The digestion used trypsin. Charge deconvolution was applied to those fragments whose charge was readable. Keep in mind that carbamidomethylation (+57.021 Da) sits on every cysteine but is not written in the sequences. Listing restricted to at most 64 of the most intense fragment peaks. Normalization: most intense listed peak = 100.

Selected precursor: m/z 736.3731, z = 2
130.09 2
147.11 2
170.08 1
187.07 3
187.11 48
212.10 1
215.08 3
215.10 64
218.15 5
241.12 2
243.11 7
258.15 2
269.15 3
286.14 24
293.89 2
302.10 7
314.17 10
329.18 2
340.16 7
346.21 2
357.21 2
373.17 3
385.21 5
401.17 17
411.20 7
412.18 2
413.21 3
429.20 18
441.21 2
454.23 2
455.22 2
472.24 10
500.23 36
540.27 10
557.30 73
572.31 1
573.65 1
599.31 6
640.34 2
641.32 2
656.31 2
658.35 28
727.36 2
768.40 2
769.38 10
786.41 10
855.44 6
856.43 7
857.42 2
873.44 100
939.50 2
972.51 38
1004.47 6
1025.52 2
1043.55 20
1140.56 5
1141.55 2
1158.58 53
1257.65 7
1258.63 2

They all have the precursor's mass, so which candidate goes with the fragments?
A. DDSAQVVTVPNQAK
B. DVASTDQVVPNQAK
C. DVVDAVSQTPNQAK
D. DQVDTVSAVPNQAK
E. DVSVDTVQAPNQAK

Candidate C: DVVDAVSQTPNQAK. A count of matched b and y ions gives 4 for A, 8 for B, 16 for C, 4 for D and 6 for E.

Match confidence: 0.99
Interpreted peaks: y1-NH3 (130.09); y1 (147.11); int(DA) (187.07); a2 (187.11); int(PN) (212.10); b2 (215.10); y2 (218.15); int(NQ) (243.11); int(AVS) (258.15); int(VDA) (286.14); b3 (314.17); y3-NH3 (329.18); int(PNQ) (340.16); y3 (346.21); int(DAVS) (373.17); int(VVDA) (385.21); int(PNQA) (411.20); b4 (429.20); int(QTPN) (441.21); a5 (472.24); b5 (500.23); y5 (557.30); b6 (599.31); y6-H2O (640.34); y6-NH3 (641.32); y6 (658.35); y7-H2O (768.40); y7-NH3 (769.38); y7 (786.41); y8-H2O (855.44); y8 (873.44); y9 (972.51); y10 (1043.55); y11-H2O (1140.56); y11-NH3 (1141.55); y11 (1158.58); y12 (1257.65)